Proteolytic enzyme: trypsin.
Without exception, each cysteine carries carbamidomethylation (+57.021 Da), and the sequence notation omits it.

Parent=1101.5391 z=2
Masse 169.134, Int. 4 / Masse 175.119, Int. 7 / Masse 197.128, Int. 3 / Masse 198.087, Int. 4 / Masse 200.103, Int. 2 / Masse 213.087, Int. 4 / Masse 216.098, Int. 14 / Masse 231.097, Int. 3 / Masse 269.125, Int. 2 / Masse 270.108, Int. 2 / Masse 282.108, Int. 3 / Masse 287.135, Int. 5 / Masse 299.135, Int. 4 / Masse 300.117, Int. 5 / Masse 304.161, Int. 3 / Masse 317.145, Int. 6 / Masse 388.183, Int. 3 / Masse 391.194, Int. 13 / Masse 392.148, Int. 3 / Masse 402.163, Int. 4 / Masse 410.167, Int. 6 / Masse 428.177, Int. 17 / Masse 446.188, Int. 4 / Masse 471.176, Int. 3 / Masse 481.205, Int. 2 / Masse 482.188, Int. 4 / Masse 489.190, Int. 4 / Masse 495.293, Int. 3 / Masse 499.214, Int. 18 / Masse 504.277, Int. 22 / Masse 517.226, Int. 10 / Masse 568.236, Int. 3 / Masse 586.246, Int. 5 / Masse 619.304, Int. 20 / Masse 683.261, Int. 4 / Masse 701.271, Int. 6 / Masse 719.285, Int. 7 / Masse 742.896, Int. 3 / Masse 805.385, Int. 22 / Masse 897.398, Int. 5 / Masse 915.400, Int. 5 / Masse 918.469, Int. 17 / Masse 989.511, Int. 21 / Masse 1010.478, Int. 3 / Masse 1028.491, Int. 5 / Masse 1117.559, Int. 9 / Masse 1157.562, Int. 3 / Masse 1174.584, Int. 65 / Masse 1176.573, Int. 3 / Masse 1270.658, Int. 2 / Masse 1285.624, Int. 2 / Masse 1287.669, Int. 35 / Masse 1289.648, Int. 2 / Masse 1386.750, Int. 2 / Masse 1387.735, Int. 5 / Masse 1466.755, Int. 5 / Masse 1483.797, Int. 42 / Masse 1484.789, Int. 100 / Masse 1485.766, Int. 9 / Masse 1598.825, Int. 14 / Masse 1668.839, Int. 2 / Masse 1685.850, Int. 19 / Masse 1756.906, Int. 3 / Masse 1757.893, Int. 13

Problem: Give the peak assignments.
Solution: y1 +R (175.119), y2 +E (304.161), y3 +S (391.194), y4 +L (504.277), y5 +D (619.304), y6 +W (805.385), y7 +L (918.469), y8 +A (989.511), y9 +Q (1117.559), y10 +G (1174.584), y11 +L (1287.669), y12 +V (1386.750), y13 +P (1483.797), y14 +D (1598.825), y15 +S (1685.850), b2 +ET (231.097), b4 +SQ (446.188), b5 +A (517.226), b7 +SD (719.285), b9 +PV (915.400), b10 +L (1028.491), y2-NH3 (287.135), y10-NH3 (1157.562), y13-NH3 (1466.755), b2-H2O (213.087), b3-H2O (300.117), b4-H2O (428.177), b5-H2O (499.214), b6-H2O (586.246), b7-H2O (701.271), b9-H2O (897.398), b10-H2O (1010.478), int. PV-CO (169.134), int. PV (197.128), int. SQ-H2O (198.087), int. QA (200.103), int. SQ (216.098), int. TSQ-H2O (299.135), int. TSQ (317.145), int. TSQA (388.183), int. QASD (402.163), int. PVLGQ (495.293)

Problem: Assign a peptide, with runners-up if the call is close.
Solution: ETSQASDPVLGQALWDLSER, probability 0.99

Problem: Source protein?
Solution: Uncharacterized protein (SMACR_03183, A0A8S8ZYU0), residues 297 to 316.

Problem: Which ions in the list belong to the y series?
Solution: y1, y2, y3, y4, y5, y6, y7, y8, y9, y10, y11, y12, y13, y14 and y15.

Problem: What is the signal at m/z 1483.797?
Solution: m/z 1483.797 is y13: the last 13 residues (PVLGQALWDLSER), charge 1+.

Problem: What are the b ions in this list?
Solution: b2, b4, b5, b7, b9 and b10.